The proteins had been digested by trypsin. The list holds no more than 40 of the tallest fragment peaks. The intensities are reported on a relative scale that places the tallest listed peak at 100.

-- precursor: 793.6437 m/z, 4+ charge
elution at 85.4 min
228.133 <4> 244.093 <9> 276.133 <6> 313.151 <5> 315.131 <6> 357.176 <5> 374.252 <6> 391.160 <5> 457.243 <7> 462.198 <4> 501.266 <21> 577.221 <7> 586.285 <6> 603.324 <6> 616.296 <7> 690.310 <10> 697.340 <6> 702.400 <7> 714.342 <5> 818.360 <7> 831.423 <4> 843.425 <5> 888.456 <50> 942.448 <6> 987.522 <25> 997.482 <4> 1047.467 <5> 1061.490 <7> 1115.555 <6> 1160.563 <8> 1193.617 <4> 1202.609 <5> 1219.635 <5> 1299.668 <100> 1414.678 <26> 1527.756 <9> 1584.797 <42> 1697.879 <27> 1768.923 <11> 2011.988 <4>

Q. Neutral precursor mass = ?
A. Subtract 1.00728 from the m/z and multiply the result by 4: 3170.546 Da.

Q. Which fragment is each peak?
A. 1299.668: y12, 888.456: y8, 1584.797: y15, 1697.879: y16, 1414.678: y13, 987.522: y9, 1768.923: y17, 690.310: b6, 244.093: int(QD), 1527.756: y14, 1160.563: b10, 457.243: int(TQLN), 702.400: y6, 818.360: b7, 577.221: b5, 374.252: y3, 315.131: int(NEA), 586.285: y5-NH3, 276.133: int(FQ), 603.324: y5, 391.160: int(DFQ), 357.176: int(QDL), 1202.609: y11, 1047.467: b9, 313.151: int(PSQ), 462.198: b4, 997.482: y19-H2O++, 2011.988: y19, 228.133: int(LN), 831.423: y7

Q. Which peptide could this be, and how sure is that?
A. ADFQDLQTQLNEALGIDPSQVGEVNDAKR
Confidence in the match: firm
Next best: -
Probable second peptide in the scan: VPFLDKEFLEVAM(+15.99)NIDPQEK (3+, m/z 793.40): 501.266: y4, 616.296: y5, 843.425: y7, 1061.490: y9